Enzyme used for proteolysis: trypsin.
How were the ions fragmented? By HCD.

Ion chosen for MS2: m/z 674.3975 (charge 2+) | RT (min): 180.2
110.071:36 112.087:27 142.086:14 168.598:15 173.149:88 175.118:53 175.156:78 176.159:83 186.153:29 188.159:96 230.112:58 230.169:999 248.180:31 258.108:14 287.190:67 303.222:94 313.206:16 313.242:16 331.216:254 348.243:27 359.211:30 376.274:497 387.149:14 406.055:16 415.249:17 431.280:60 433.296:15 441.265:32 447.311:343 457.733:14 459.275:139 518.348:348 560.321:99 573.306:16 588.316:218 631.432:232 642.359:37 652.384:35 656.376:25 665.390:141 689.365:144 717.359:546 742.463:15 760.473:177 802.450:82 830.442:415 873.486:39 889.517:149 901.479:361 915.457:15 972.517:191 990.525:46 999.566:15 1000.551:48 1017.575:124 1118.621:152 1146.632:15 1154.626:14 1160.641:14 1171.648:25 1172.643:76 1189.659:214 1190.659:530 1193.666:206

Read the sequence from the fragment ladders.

In neutral form, the 2+ precursor at m/z 674.3975 has a mass of 1346.780 Da.

Starting from water plus a proton (19.018), the y series reads from the C-terminus:
y1 376.274: +357.256 = K(+229.16)
y2 447.311: +71.037 = A
y3 518.348: +71.037 = A
y4 631.432: +113.084 = L/I
y5 760.473: +129.041 = E
y6 889.517: +129.044 = E
y7 1017.575: +128.058 = Q
Gap between the last y ion and the whole peptide (MH+): 330.21 = T with the terminal +229.16

We read the b series from the N-terminus, starting from a proton (1.007):
b1 331.216: +330.209 = T with the terminal +229.16
b2 459.275: +128.059 = Q
b3 588.316: +129.041 = E
b4 717.359: +129.043 = E
b5 830.442: +113.083 = L/I
b6 901.479: +71.037 = A
b7 972.517: +71.038 = A
MH+ minus water minus the last b ion: 357.26 = K(+229.16)

Peptide matched to the spectrum: (+229.16)-TQEELAAK(+229.16), computed mass 1346.781 Da. The steps do not tell L from I, so the letters chosen there are not shown by the ladders.

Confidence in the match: confident, 99%
Marked peaks:
230.169: cleaved tag
717.359: b4
376.274: y1
830.442: b5
901.479: b6
518.348: y3
447.311: y2
331.216: b1
631.432: y4
588.316: b3
972.517: b7
760.473: y5
889.517: y6
689.365: a4
665.390: prec-H2O²⁺
459.275: b2
1017.575: y7
560.321: a3
303.222: a1
802.450: a5
431.280: a2
230.112: internal QE-CO
1000.551: y7-NH3
873.486: a6
441.265: b2-H2O
742.463: y5-H2O
999.566: y7-H2O
258.108: internal QE
387.149: internal QEE